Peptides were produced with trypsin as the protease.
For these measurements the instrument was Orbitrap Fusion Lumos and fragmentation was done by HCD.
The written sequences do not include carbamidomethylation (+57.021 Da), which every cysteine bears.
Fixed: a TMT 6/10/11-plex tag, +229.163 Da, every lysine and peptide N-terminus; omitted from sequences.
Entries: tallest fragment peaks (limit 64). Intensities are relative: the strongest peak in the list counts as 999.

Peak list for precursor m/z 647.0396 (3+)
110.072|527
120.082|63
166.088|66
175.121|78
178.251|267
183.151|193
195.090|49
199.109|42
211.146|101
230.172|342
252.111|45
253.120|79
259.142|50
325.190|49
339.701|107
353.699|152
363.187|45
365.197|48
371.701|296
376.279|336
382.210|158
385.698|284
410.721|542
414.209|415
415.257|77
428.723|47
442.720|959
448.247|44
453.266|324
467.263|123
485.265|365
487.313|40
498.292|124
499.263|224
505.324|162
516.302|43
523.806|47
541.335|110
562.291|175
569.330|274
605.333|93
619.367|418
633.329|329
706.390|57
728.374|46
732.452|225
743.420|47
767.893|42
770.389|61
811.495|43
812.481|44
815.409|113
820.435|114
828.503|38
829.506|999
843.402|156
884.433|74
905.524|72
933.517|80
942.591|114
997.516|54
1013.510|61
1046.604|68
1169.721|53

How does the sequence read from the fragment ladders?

The uncharged mass of the precursor at m/z 647.0396 (3+) is 1938.097 Da.

From the C-terminus, the y series, with water plus one proton (19.018) as its origin:
y1 376.279: +357.261 = K(+229.16)
y2 505.324: +129.045 = E
y3 619.367: +114.043 = N
y4 732.452: +113.085 = L/I
y5 829.506: +97.054 = P
y6 942.591: +113.085 = L/I
y 1169.721: +227.130 = perhaps A + R, or L/I + N, or Q + V (order unknown)
Step from the final y ion to the whole peptide (MH+): 769.38 = a stretch of undetermined residues

Stepping through the b ions from the N-terminus, beginning from a proton (1.007):
b2 448.247: +447.240 = perhaps A + M(+15.99), or M + S, after taking off the terminal +229.16 (order unknown)
b3 562.291: +114.044 = N
b4 633.329: +71.038 = A
b5 770.389: +137.060 = H
b 884.433: +114.044 = possibly N, or G + G
b 997.516: +113.083 = L/I

So far the sequence reads <gap 447.240>NAH<gap 114.044>LLPLNEK, with masses in place of the unread parts. I and L are not distinguished.

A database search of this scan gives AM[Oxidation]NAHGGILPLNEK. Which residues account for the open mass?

447.240 = [TMT6plex]-AM[Oxidation] (calculated 447.235)
114.044 = GG (calculated 114.043)
Whole peptide: calculated 1938.076 Da, measured 1938.097.

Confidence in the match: near certain
Assignments: H immonium (110.072), internal LP-CO (183.151), internal HG (195.090), internal LP (211.146), intact tag (230.172), internal HGG (252.111), internal PLN (325.190), internal HGGI (365.197), y1 (376.279), b5(2+) (385.698), b6(2+) (414.209), y5(2+) (415.257), b7(2+) (442.720), b2 (448.247), y2-H2O (487.313), b3-CH4SO (498.292), b8(2+) (499.263), y2 (505.324), b3 (562.291), b4-CH4SO (569.330), a4 (605.333), y3 (619.367), b4 (633.329), b5-CH4SO (706.390), y4 (732.452), b5 (770.389), y5-H2O (811.495), y5-NH3 (812.481), b7-CH4SO (820.435), y5 (829.506), b7 (884.433), b8-CH4SO (933.517), y6 (942.591), b8 (997.516), b9-CH4SO (1046.604), y9 (1169.721)